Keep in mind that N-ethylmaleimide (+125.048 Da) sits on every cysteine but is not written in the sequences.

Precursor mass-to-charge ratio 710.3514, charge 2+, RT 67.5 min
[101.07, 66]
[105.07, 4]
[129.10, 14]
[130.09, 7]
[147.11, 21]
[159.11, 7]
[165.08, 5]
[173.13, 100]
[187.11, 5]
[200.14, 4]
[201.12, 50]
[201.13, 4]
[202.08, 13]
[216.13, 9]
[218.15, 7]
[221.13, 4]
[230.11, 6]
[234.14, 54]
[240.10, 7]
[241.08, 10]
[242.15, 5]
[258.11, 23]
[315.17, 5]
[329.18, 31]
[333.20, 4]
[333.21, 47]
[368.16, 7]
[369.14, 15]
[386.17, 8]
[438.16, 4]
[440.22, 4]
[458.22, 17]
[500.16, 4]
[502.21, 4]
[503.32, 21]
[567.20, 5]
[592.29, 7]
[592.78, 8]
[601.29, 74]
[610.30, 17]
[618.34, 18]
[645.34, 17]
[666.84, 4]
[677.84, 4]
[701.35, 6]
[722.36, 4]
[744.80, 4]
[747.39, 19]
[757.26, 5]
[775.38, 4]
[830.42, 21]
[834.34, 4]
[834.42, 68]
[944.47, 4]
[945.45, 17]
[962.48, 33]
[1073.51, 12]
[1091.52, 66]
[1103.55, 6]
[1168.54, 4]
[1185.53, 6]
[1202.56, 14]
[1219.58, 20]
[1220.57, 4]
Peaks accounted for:
* 147.11 = y1
* 234.14 = y2
* 333.21 = y3
* 503.32 = y5
* 618.34 = y6
* 747.39 = y7
* 834.42 = y8
* 962.48 = y9
* 1091.52 = y10
* 1219.58 = y11
* 610.30 = y11^2+
* 666.84 = y12^2+
* 201.12 = b2
* 329.18 = b3
* 458.22 = b4
* 129.10 = y1-H2O
* 130.09 = y1-NH3
* 216.13 = y2-H2O
* 944.47 = y9-H2O
* 945.45 = y9-NH3
* 1073.51 = y10-H2O
* 1202.56 = y11-NH3
* 601.29 = y11-H2O^2+
* 440.22 = b4-H2O
* 1168.54 = b11-H2O
* 173.13 = a2
* 701.35 = p-H2O^2+
* 159.11 = int(VS-CO)
* 187.11 = int(VS)
* 230.11 = int(QE-CO)
* 240.10 = int(QE-H2O)
* 242.15 = int(LQ)
* 258.11 = int(QE)
* 368.16 = int(QEQ-H2O)
* 386.17 = int(QEQ)
* 101.07 = immonium Q
Best candidate: SLQEQSEDGIVSK
P(correct): 99%
Calculated monoisotopic mass: 1418.6889 Da | Cleavages seen: 11 of 12 | Source protein: LD34181p (SA1, Q9VM62) | Location: 965-977 | Neutral mass: 1418.688 Da

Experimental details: Source species: Drosophila melanogaster. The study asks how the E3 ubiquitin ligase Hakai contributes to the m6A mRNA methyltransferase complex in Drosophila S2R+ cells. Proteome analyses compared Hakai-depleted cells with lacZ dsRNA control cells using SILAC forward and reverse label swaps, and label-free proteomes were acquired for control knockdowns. Recorded for this sample: strain: S2R+; material: cells; genotype: control knockdown (lacZ dsRNA). Enzyme: trypsin. Data were collected with HCD fragmentation on Q Exactive Plus.